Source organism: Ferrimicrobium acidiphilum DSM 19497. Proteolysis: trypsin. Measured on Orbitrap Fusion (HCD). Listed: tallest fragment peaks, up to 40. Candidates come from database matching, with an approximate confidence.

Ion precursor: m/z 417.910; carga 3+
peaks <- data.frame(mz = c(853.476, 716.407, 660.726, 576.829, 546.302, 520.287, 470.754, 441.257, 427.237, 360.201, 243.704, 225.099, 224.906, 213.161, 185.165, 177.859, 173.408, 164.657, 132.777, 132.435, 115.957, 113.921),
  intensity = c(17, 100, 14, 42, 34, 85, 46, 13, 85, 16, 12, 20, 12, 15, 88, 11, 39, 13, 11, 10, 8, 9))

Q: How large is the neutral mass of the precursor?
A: By the relation M = (m/z − 1.00728) × 3, M is 1250.708 Da.

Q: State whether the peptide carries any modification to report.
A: No.

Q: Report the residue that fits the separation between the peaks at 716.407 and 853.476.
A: The difference is 137.069, which corresponds to histidine (H), residue mass 137.059.

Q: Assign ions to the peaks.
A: 360.201: y3 | 546.302: y5 | 716.407: y7 | 853.476: y8 | 427.237: y8^2 | 470.754: y9^2 | 520.287: y10^2 | 576.829: y11^2 | 213.161: b2 | 441.257: y4-18 | 185.165: a2 | 225.099: internal-SH

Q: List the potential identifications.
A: VIVSHGLSVGQR
Conf.: 99%
Other possibilities: none

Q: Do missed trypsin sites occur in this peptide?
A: Zero.

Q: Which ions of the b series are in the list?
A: b2.

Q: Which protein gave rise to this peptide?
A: Macrolide export protein MacA (macA, A0A0D8FQC7), residues 322 to 333.